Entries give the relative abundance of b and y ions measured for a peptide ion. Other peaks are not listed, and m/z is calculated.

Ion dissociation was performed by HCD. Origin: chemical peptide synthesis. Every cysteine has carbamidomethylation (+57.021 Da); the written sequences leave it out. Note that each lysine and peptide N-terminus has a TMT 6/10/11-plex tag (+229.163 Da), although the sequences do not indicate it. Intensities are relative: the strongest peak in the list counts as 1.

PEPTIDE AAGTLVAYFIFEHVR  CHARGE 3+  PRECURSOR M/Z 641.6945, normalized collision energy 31
175.12 ; intensité 0.16 = y1+
206.13 ; intensité 0.03 = y3++
274.19 ; intensité 0.07 = y2+
301.21 ; intensité 0.01 = b1+
344.18 ; intensité 0.09 = y5++
372.24 ; intensité 0.19 = b2+
400.72 ; intensité 0.11 = y6++
411.25 ; intensité 0.21 = y3+
429.27 ; intensité 0.01 = b3+
474.26 ; intensité 0.17 = y7++
530.31 ; intensité 0.28 = b4+
540.29 ; intensité 0.24 = y4+
555.79 ; intensité 0.11 = y8++
591.31 ; intensité 0.08 = y9++
640.84 ; intensité 0.03 = y10++
643.40 ; intensité 1.00 = b5+
687.36 ; intensité 0.79 = y5+
742.47 ; intensité 0.37 = b6+
800.44 ; intensité 0.61 = y6+
813.50 ; intensité 0.73 = b7+
825.45 ; intensité 0.02 = b13++
947.51 ; intensité 0.49 = y7+
976.57 ; intensité 0.22 = b8+
1110.57 ; intensité 0.26 = y8+
1123.63 ; intensité 0.08 = b9+
1181.61 ; intensité 0.16 = y9+
1236.72 ; intensité 0.02 = b10+
1280.68 ; intensité 0.02 = y10+

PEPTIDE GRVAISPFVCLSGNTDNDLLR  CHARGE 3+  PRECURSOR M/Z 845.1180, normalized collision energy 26
529.32 ; intensité 0.50 = b8++
578.86 ; intensité 0.75 = b9++
630.36 ; intensité 0.25 = y5+
658.87 ; intensité 1.00 = b10++
715.41 ; intensité 0.75 = b11++
758.93 ; intensité 0.50 = b12++
846.43 ; intensité 0.25 = y7+
1017.50 ; intensité 0.25 = y9+
1104.53 ; intensité 0.50 = y10+

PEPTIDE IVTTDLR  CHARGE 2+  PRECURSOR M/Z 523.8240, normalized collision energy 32
175.12 ; intensité 0.09 = y1+
288.20 ; intensité 1.00 = y2+
343.25 ; intensité 0.09 = b1+
442.32 ; intensité 0.06 = b2+
543.37 ; intensité 0.03 = b3+
605.33 ; intensité 0.01 = y5+
644.42 ; intensité 0.02 = b4+
704.39 ; intensité 0.05 = y6+
759.45 ; intensité 0.81 = b5+
872.53 ; intensité 0.03 = b6+

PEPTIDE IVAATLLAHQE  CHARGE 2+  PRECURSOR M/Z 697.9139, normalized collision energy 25
276.12 ; intensité 0.16 = y2+
343.25 ; intensité 0.10 = b1+
413.18 ; intensité 0.53 = y3+
442.32 ; intensité 0.06 = b2+
484.22 ; intensité 0.18 = y4+
513.36 ; intensité 0.03 = b3+
560.36 ; intensité 0.57 = b9++
584.40 ; intensité 0.05 = b4+
597.30 ; intensité 0.07 = y5+
624.39 ; intensité 1.00 = b10++
685.44 ; intensité 0.11 = b5+
710.38 ; intensité 0.02 = y6+
798.53 ; intensité 0.14 = b6+
811.43 ; intensité 0.02 = y7+
911.61 ; intensité 0.19 = b7+
953.51 ; intensité 0.02 = y9+
982.65 ; intensité 0.37 = b8+
1052.57 ; intensité 0.03 = y10+
1119.71 ; intensité 0.04 = b9+

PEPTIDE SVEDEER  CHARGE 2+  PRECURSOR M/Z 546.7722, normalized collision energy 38
175.12 ; intensité 0.89 = y1+
304.16 ; intensité 0.98 = y2+
317.20 ; intensité 0.14 = b1+
416.27 ; intensité 0.11 = b2+
433.20 ; intensité 0.61 = y3+
545.31 ; intensité 0.25 = b3+
548.23 ; intensité 0.13 = y4+
660.34 ; intensité 1.00 = b4+
789.38 ; intensité 0.62 = b5+
918.43 ; intensité 0.29 = b6+

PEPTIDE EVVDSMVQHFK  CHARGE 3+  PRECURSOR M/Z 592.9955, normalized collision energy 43
330.71 ; intensité 0.22 = y3++
359.21 ; intensité 0.30 = b1+
376.28 ; intensité 0.72 = y1+
458.28 ; intensité 0.38 = b2+
523.34 ; intensité 1.00 = y2+
557.35 ; intensité 0.21 = b3+
660.40 ; intensité 0.29 = y3+
672.38 ; intensité 0.83 = b4+
759.41 ; intensité 0.76 = b5+
890.45 ; intensité 0.31 = b6+
989.52 ; intensité 0.08 = b7+
1117.58 ; intensité 0.04 = b8+